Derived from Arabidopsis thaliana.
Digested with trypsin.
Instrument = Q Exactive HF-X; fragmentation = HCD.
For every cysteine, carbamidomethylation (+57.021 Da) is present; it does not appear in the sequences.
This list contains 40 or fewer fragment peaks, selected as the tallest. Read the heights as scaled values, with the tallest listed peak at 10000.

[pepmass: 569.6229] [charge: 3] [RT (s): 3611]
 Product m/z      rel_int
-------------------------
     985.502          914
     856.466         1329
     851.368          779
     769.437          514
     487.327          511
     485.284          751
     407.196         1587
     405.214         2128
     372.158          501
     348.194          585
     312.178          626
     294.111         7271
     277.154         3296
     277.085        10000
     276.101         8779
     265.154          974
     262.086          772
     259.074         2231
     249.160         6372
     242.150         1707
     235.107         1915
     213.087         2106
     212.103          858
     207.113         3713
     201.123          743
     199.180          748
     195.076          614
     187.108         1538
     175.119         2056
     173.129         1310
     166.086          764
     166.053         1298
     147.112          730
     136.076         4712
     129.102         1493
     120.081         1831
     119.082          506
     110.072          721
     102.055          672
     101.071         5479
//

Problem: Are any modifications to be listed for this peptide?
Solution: No, there is none to report.

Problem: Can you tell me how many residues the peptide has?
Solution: 15 residues in total.

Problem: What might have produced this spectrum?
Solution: SFLITCESGTSLVHR 99%

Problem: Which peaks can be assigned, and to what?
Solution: y1 +R (175.119), y2 +H (312.178), y7 (769.437), y8 +S (856.466), y9 +E (985.502), b2 +SF (235.107), b3 +L (348.194), a2 (207.113), immonium E (102.055), immonium H (110.072), immonium F (120.081)

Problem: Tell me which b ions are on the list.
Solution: b2 and b3.

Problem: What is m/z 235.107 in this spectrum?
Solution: Assignment for m/z 235.107: b2, i.e. the first 2 residues (SF), charge 1+.